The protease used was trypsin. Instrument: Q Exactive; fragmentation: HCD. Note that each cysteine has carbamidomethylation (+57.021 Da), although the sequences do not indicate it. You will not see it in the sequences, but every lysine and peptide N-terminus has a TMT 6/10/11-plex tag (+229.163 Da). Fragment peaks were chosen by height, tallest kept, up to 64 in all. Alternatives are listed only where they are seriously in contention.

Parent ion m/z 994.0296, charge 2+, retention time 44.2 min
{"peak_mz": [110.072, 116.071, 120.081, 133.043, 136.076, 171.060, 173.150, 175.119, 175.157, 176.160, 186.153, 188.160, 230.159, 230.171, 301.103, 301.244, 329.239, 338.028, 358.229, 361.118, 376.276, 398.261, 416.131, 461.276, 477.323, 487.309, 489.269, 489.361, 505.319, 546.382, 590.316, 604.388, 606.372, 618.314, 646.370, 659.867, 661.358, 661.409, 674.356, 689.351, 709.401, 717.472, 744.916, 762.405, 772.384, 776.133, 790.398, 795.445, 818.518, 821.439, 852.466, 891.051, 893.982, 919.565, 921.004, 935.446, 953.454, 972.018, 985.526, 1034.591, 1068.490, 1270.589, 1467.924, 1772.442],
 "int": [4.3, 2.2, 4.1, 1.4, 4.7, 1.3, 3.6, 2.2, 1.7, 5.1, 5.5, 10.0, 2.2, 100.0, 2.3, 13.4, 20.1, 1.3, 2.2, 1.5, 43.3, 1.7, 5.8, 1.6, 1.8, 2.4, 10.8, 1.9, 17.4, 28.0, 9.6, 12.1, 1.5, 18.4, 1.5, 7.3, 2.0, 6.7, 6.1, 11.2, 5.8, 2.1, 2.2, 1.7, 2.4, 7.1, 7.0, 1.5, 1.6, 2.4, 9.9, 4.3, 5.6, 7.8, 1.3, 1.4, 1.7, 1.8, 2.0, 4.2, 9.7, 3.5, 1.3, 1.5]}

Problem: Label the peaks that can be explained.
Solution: {"y1 +K": 376.276, "y2 +E": 505.319, "y3 +V": 604.388, "y4 +L": 717.472, "y5 +T": 818.518, "y6 +T": 919.565, "y7 +D": 1034.591, "b1 +V": 329.239, "b2 +C": 489.269, "b3 +E": 618.314, "b4 +A": 689.351, "b5 +T": 790.398, "b6 +Y": 953.454, "b7 +D": 1068.490, "b9 +TT": 1270.589, "y2-H2O": 487.309, "b5-H2O": 772.384, "b6-H2O": 935.446, "a1": 301.244, "a2": 461.276, "a3": 590.316, "a4": 661.358, "a5": 762.405, "CEA internal": 361.118, "C(cam) immonium": 133.043, "Y immonium": 136.076, "tag ion": 230.171}

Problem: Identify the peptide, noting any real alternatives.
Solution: VCEATYDTTLVEK - 99%

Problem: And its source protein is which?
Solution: Protein tyrosine phosphatase type IVA 1 (Ptp4a1, Q63739), residues 48 to 60.